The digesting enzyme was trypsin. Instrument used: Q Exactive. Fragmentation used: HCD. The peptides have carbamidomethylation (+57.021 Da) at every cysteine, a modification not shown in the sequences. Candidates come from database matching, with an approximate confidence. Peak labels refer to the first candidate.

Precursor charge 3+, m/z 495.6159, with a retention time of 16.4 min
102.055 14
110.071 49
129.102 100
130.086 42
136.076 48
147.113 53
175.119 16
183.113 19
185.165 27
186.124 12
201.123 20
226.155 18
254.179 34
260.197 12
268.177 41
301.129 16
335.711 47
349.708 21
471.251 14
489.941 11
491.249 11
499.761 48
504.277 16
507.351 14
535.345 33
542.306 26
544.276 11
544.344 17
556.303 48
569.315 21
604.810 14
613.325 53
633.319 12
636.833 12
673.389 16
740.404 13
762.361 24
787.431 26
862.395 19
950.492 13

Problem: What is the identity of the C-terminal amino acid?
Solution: It is lysine (K).

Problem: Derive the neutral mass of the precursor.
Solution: (m/z − 1.00728) × 3 = 1483.826 Da.

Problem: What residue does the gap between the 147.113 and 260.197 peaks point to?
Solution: With a residue mass of 113.084, leucine or isoleucine (L/I) matches the gap of 113.084.

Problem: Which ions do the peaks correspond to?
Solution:
| m/z | ion |
|---|---|
| 129.102 | y1-H2O |
| 613.325 | b10++ |
| 147.113 | y1 |
| 110.071 | Imm-H |
| 136.076 | Imm-Y |
| 499.761 | b8++ |
| 556.303 | b9++ |
| 130.086 | y1-NH3 |
| 268.177 | b4++ |
| 535.345 | b4 |
| 787.431 | y7 |
| 542.306 | KLHY internal |
| 349.708 | b5++ |
| 544.344 | y5 |
| 301.129 | HY internal |
| 673.389 | y6 |
| 604.810 | b10-NH3++ |
| 471.251 | b7++ |
| 507.351 | a4 |
| 102.055 | Imm-E |
| 950.492 | y8 |
| 260.197 | y2 |
| 544.276 | y9++ |
| 489.941 | p-NH3+++ |
| 491.249 | b8-NH3++ |

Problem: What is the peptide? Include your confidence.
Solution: RKLHYNEGLNIK
Chance of being right: 99%